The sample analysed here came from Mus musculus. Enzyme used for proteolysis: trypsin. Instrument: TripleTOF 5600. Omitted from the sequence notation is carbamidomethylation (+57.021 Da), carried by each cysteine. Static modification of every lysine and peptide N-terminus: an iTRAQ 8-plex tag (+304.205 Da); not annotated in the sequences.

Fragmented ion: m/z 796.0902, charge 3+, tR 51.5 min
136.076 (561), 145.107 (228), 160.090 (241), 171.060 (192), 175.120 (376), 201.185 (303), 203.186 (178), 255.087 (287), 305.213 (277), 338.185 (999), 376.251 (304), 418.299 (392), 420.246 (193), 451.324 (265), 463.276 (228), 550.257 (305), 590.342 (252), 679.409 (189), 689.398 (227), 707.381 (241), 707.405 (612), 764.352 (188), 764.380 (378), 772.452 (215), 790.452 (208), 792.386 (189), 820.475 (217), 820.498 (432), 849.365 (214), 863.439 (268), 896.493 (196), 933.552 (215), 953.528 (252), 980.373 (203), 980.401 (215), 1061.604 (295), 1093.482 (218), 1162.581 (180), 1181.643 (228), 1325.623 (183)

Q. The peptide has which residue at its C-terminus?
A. Residue: arginine (R).

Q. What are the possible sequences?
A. ASPFLLQYIQEEIPDYR
Posterior probability: 99%

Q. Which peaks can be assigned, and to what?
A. 175.120 y1; 338.185 y2; 550.257 y4; 792.386 y6; 1162.581 y9; 1325.623 y10; 376.251 b1; 463.276 b2; 707.405 b4; 820.498 b5; 933.552 b6; 689.398 b4-H2O; 679.409 a4; 136.076 imm(Y); 305.213 intact tag

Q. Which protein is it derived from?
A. Phosphoribosyl pyrophosphate synthase-associated protein 2 (Prpsap2, Q8R574), residues 165 to 181.

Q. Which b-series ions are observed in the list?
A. b1, b2, b4, b5 and b6.